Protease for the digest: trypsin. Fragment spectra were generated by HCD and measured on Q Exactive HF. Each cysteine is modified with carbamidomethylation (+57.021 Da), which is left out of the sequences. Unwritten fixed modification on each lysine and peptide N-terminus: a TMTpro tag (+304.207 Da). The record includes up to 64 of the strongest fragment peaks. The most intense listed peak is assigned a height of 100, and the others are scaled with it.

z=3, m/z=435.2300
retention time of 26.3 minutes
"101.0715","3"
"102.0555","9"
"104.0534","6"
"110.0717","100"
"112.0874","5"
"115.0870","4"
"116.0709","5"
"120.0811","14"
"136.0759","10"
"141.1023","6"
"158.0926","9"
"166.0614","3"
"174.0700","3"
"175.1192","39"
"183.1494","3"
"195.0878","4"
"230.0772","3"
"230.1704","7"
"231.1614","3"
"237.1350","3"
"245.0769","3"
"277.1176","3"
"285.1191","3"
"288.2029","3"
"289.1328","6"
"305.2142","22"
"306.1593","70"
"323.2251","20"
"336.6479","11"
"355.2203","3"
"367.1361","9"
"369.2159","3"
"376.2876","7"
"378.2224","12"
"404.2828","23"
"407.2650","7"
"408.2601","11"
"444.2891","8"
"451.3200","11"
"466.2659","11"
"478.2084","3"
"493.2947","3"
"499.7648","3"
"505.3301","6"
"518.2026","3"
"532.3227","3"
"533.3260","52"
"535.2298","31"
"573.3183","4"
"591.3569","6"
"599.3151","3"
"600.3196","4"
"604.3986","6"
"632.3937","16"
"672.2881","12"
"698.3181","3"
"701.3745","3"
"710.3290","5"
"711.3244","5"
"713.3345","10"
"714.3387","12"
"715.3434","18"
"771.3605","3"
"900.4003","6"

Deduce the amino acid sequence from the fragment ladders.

With m/z 435.2300 and charge 3+, the precursor has a neutral mass of 1302.668 Da.

y series read C-terminus first; origin at water plus a proton (19.018):
y1 175.1192: +156.1014 = R
y2 306.1593: +131.0401 = M
y4 478.2084: +172.0491 = possibly D + G (order not shown)
y5 535.2298: +57.0214 = G
y6 672.2881: +137.0583 = H
y7 771.3605: +99.0724 = V
y8 900.4003: +129.0398 = E
Final y -> MH+: 403.28 = V with the terminal +304.21

Take a proton (1.007) as the start and read the b series from the N-terminus:
b1 404.2828: +403.2755 = V with the terminal +304.21
b2 533.3260: +129.0432 = E
b3 632.3937: +99.0677 = V

These steps get as far as VEVHG[172.0491]MR, leaving the gaps open.

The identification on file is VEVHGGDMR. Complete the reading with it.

GD accounts for the 172.0491 gap (calc. 172.048).
Total: 1302.668 Da calculated, 1302.668 Da from the precursor.

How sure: very high
Ions assigned:
110.07 → imm. H
306.16 → y2
533.33 → b2
175.12 → y1
535.23 → y5
404.28 → b1
305.21 → intact tag
632.39 → b3
672.29 → y6
336.65 → y6^2
367.14 → int(HGGD)
102.06 → imm. E
158.09 → y1-NH3
376.29 → a1
289.13 → y2-NH3
604.40 → a3
104.05 → imm. M
900.40 → y8
505.33 → a2
112.09 → imm. R-NH3
195.09 → int(HG)
237.14 → int(VH)
771.36 → y7
478.21 → y4
499.76 → b7^2
230.08 → int(GGD)
518.20 → y5-NH3